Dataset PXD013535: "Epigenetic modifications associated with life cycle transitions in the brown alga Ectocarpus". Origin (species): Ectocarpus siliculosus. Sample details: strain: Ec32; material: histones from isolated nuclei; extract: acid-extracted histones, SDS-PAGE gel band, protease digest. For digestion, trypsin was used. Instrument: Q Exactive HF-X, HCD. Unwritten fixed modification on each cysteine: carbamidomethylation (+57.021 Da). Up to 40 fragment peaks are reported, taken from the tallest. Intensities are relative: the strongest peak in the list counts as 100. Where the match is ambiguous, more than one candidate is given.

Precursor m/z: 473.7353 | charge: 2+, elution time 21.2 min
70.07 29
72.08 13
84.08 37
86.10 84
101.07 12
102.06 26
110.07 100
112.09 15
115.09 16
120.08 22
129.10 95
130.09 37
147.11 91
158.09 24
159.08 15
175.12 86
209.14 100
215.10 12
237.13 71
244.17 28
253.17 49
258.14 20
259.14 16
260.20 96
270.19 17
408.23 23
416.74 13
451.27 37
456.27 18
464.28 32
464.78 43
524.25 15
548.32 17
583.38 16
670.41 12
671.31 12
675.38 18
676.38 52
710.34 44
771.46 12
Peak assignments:
110.07 imm(H)
209.14 a2
129.10 y1-H2O
147.11 y1
237.13 b2
710.34 y6
84.08 imm(K-NH3)
130.09 y1-NH3
102.06 imm(E)
120.08 imm(F)
258.14 y2-H2O
524.25 b5
72.08 imm(V)
671.31 b6
Peptide matches:
- HVTGEFEK: confident, 99%
Modified residues: none
Chemical formula: C42H63N11O14
Intensity explained: 46%
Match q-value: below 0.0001
Source protein: GTP-binding nuclear protein (RAN, D7G7A6)
Precursor neutral mass: 945.456 Da
Order not fixed by the main ion series: H1-V2, T3-E5